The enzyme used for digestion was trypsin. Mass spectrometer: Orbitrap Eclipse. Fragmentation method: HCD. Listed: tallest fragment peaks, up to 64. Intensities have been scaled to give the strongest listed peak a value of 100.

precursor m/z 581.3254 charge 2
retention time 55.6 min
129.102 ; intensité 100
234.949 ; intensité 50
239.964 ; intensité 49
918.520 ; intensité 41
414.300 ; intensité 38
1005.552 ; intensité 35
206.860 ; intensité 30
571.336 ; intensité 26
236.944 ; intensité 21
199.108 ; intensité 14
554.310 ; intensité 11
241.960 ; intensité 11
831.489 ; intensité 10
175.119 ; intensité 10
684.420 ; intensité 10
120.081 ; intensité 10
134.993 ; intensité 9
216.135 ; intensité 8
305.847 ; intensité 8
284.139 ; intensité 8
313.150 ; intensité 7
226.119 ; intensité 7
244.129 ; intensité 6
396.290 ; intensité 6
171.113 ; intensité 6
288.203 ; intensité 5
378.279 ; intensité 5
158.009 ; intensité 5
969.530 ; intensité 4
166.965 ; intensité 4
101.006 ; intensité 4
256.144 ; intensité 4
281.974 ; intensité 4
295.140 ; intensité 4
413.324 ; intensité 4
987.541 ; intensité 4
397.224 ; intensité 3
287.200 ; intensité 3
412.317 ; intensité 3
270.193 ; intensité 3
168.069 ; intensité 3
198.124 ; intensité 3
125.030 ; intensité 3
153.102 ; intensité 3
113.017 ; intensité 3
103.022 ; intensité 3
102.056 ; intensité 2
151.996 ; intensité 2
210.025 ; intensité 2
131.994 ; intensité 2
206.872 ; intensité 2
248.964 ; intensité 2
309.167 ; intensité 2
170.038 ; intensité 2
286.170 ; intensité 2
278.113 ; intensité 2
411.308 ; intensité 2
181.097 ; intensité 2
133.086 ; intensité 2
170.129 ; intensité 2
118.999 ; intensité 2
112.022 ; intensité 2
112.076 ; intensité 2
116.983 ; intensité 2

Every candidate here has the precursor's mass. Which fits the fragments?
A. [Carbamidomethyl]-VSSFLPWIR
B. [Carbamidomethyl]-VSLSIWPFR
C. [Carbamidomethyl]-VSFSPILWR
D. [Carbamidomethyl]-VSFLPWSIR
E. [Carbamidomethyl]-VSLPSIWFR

(A)
b and y ions matched in the spectrum: 9 for A, 5 for B, 6 for C, 6 for D and 5 for E.

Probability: 0.90
Ion assignments: 129.10 a1 | 918.52 y7 | 1005.55 y8 | 571.34 y4 | 554.31 y4-NH3 | 831.49 y6 | 175.12 y1 | 684.42 y5 | 120.08 imm. F | 216.14 a2 | 284.14 internal PW | 313.15 b3-H2O | 226.12 b2-H2O | 244.13 b2 | 288.20 y2 | 256.14 internal PW-CO | 397.22 internal LPW | 270.19 y2-H2O | 286.17 y4++